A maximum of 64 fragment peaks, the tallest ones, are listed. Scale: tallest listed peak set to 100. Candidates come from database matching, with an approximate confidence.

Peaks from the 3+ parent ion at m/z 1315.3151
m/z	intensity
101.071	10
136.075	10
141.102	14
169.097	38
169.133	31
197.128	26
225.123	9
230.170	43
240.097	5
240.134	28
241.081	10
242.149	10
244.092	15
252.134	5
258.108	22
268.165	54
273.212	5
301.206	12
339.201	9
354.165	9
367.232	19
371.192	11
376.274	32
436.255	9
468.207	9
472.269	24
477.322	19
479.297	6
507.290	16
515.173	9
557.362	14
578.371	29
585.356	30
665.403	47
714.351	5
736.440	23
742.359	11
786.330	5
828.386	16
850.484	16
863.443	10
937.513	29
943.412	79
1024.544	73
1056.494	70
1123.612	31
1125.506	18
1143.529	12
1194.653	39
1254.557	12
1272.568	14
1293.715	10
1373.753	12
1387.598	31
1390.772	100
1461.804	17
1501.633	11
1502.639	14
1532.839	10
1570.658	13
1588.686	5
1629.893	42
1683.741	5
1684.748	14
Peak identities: 101.071 [immonium Q]; 136.075 [immonium Y]; 141.102 [int. PA-CO]; 169.097 [int. PA]; 169.133 [int. PV-CO]; 197.128 [int. PV]; 230.170 [intact tag]; 240.097 [int. QE-H2O]; 240.134 [int. PAA]; 242.149 [int. LQ]; 244.092 [int. DQ]; 258.108 [int. QE]; 268.165 [int. APV]; 273.212 [a1]; 301.206 [b1]; 339.201 [int. AAPV]; 367.232 [int. PVAV]; 371.192 [int. LQE]; 376.274 [y1]; 436.255 [int. PAAPV]; 472.269 [b3]; 477.322 [y2]; 507.290 [int. PAAPVA]; 557.362 [a4]; 578.371 [y3]; 585.356 [b4]; 665.403 [y4]; 736.440 [y5]; 828.386 [b5]; 850.484 [y6]; 937.513 [y7]; 943.412 [b6]; 1024.544 [y8]; 1056.494 [b7]; 1123.612 [y9]; 1125.506 [b8-H2O]; 1143.529 [b8]; 1194.653 [y10]; 1254.557 [b9-H2O]; 1272.568 [b9]; 1293.715 [y11]; 1373.753 [y12-NH3]; 1387.598 [b10]; 1390.772 [y12]; 1461.804 [y13]; 1501.633 [b11]; 1502.639 [b11 isotope]; 1532.839 [y14]; 1570.658 [b12-H2O]; 1588.686 [b12]; 1629.893 [y15]; 1683.741 [b13-H2O]; 1684.748 [b13-NH3]
Peptide call: [TMT6plex]-AGNLY[Phospho]DISEDNSLQELDQPAAPVAVSSNASTTK[TMT6plex]
Estimated probability: 99%
Modifications: a TMT 6/10/11-plex tag on the N-terminus, phosphorylation on Y5 and a TMT 6/10/11-plex tag on K33; Bonds covered: 26 of 32; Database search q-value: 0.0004; Protein: Glutamate receptor ionotropic, NMDA 2B (Grin2b, Q01097); Residues: 1248-1280; Stretches of unproven order: G2-N3, L13-Q18

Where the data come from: The sample originates from Mus musculus. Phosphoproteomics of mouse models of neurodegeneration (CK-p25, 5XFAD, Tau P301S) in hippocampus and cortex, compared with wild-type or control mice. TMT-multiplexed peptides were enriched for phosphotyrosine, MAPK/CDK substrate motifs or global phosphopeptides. Sample conditions: method: TMT labelled, phosphopeptide enrichment, LC-MS/MS; extract: phosphotyrosine enrichment. Proteins were cut into peptides with trypsin. Peptide fragmentation: HCD.